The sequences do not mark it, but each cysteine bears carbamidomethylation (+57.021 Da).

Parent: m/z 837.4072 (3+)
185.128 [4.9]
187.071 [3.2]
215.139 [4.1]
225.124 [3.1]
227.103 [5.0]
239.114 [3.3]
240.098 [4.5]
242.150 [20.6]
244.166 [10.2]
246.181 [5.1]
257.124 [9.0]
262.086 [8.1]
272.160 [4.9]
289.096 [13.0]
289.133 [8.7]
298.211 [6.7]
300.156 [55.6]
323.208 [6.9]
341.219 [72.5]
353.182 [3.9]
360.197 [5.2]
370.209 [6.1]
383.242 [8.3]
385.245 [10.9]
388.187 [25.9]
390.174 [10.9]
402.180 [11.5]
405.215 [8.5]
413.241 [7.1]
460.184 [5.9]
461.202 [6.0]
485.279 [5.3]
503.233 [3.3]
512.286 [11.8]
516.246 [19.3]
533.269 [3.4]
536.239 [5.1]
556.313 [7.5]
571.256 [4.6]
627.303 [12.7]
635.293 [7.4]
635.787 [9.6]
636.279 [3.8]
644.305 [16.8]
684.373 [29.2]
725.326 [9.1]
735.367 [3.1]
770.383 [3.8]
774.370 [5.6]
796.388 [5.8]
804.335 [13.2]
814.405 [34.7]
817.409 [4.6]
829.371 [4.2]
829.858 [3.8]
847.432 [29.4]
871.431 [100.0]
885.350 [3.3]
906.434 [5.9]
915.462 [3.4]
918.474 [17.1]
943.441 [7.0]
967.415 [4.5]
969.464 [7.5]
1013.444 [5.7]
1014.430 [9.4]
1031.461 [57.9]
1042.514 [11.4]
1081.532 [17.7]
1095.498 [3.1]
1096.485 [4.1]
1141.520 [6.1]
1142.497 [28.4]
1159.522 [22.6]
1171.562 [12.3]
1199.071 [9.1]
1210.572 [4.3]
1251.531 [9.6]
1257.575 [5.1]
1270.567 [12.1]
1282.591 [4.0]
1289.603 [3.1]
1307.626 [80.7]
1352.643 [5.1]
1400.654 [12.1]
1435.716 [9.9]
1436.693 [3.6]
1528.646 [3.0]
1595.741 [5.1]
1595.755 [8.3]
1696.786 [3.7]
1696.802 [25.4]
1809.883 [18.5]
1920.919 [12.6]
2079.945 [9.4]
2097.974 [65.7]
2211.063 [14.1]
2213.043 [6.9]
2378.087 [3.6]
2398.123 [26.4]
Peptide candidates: {"IGEICQLTCKPEYAYGAAGSPPK": "99%"}
Modifications: only the fixed ones
Theoretical neutral mass: 2509.1981 Da
Error: +0.7 ppm
Organism: Danio rerio
Neutral mass: 2509.200 Da
Order not fixed by the main ion series: G2-E3, C5-Q6, G16-A17, G19-S20, P22-K23
Explained peaks:
187.07,int. GE
215.14,int. LT
227.10,int. PE
242.15,int. QL
244.17,y2+
257.12,int. GAAG
262.09,int. TC
272.16,a3+
289.10,int. CQ
289.13,int. CK
300.16,b3+
323.21,y3-H2O+
341.22,y3+
385.25,a4+
402.18,int. ICQ
413.24,b4+
460.18,int. GEIC
461.20,int. PEYA
485.28,y5+
503.23,int. CQLT
556.31,y6+
684.37,y8+
814.41,b7+
847.43,y9+
915.46,b8+
918.47,y10+
1081.53,y11+
1199.07,y22++
1210.57,y12+
1289.60,y13-H2O+
1307.63,y13+
1435.72,y14+
1595.76,y15+
1696.80,y16+
1809.88,y17+
1920.92,y18-NH3+
2079.95,y19-H2O+
2097.97,y19+
2211.06,y20+

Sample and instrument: This one is from Danio rerio. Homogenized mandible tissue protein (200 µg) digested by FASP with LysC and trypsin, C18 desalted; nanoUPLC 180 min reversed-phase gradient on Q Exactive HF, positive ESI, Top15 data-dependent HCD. Recorded for this sample: material: regenerating mandible tissue. enzyme=trypsin. These spectra were measured on Q Exactive HF. The software merged each recognised isotope cluster into one peak at charge 1.